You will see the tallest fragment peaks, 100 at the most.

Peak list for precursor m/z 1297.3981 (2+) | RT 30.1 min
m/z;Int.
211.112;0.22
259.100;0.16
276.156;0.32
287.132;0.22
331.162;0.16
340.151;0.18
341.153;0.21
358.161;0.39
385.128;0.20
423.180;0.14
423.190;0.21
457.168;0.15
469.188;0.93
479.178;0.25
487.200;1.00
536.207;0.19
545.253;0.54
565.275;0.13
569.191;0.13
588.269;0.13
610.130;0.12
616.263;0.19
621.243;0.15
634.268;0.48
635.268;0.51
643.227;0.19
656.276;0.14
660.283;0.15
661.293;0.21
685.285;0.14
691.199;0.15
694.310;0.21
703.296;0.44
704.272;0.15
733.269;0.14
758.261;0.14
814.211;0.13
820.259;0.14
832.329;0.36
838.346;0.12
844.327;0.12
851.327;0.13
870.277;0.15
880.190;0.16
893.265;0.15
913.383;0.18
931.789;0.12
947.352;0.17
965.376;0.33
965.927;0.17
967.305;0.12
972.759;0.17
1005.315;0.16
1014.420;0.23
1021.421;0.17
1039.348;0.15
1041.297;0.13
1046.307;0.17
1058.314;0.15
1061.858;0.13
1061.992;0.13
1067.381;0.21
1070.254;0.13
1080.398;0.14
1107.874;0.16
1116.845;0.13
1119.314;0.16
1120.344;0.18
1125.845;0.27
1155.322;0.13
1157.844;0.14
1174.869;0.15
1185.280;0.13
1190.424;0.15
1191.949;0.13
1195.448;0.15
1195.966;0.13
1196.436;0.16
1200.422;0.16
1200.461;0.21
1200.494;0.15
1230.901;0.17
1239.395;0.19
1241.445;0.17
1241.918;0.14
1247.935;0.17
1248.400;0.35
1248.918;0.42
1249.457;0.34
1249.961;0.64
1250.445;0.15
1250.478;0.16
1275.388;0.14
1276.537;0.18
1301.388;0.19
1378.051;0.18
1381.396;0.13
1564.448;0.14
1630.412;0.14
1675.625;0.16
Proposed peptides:
* EVEEFSEDDDEDDS(+79.97)DDS(+79.97)EAEK (secure)
Formula: C95H138N22O59P2
Calculated mass: 2592.7950 Da
Matched intensity: 37%
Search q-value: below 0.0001
Taxon: Homo sapiens
Observed mass: 2592.782 Da
Stretches of unproven order: E1-E3, S6-D8, E11-D12, D13-D15, S17-A19, E20-K21
Annotated peaks:
211.112 b2-H2O+
276.156 y2+
340.151 b3-H2O+
358.161 b3+
469.188 b4-H2O+
479.178 internal-FSED
487.200 b4+
545.253 y5-H3PO4+
616.263 b5-H2O+
634.268 b5+
643.227 y5+
660.283 y6-H3PO4+
691.199 y11-H2O++
703.296 b6-H2O+
758.261 y6+
832.329 b7-H2O+
931.789 y16-H3PO4++
947.352 b8-H2O+
965.376 b8+
1005.315 y17-H3PO4++
1080.398 b9+
1155.322 y9+
1195.448 b10+
1248.400 precursor-H3PO4++
1301.388 y11-H3PO4+
1381.396 y11-H2O+

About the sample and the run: Taxon: Homo sapiens. The proteins had been digested by trypsin. The mass spectrometer used for acquisition was autoflex.